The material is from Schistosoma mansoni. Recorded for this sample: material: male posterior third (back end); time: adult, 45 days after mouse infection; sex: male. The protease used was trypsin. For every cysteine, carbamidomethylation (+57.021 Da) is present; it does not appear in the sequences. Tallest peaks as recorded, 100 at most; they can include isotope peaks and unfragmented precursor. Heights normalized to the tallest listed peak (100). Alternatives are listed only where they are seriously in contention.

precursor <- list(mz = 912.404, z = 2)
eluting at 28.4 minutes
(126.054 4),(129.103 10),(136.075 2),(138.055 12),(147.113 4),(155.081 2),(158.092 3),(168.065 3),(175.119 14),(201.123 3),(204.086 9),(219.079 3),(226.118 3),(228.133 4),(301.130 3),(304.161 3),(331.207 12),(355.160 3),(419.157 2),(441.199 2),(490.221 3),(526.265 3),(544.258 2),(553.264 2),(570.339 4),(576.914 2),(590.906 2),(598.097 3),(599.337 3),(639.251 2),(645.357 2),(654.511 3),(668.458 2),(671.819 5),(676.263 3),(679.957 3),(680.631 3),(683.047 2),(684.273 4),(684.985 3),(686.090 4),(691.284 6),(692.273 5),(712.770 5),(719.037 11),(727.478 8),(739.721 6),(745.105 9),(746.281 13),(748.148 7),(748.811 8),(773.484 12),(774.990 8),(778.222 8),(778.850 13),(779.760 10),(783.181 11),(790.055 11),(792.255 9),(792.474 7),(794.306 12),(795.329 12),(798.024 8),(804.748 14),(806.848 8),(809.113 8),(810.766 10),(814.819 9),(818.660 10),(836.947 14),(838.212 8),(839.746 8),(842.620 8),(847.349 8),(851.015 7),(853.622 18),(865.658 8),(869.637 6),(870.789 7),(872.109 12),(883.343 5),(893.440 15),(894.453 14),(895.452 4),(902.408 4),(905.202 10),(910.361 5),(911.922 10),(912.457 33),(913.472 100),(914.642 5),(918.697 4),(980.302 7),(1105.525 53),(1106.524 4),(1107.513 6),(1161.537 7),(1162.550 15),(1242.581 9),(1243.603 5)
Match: M[+15.9949]AAEYHPDKFQGEER
Estimated confidence: 99%
Modified residues: oxidation on M1
Monoisotopic mass: 1822.7944 Da
Backbone bonds with an ion: 8 of 14
Residues the ladder does not order: M1-A2, A3-E4, P7-D8, K9-Q11, G12-E13
Assigned peaks: y(1) = 175.119, y(2) = 304.161, y(4) = 490.221, y(7) = 893.440, y(9) = 1105.525, y(9)++ = 553.264, y(10) = 1242.581, b(2) = 219.079, b(4) = 419.157, y(1)-NH3 = 158.092, y(9)-H2O++ = 544.258, b(2)-CH4SO = 155.081, b(3)-CH4SO = 226.118, b(4)-CH4SO = 355.160, Imm-Y = 136.075, y(9) 13C = 1106.524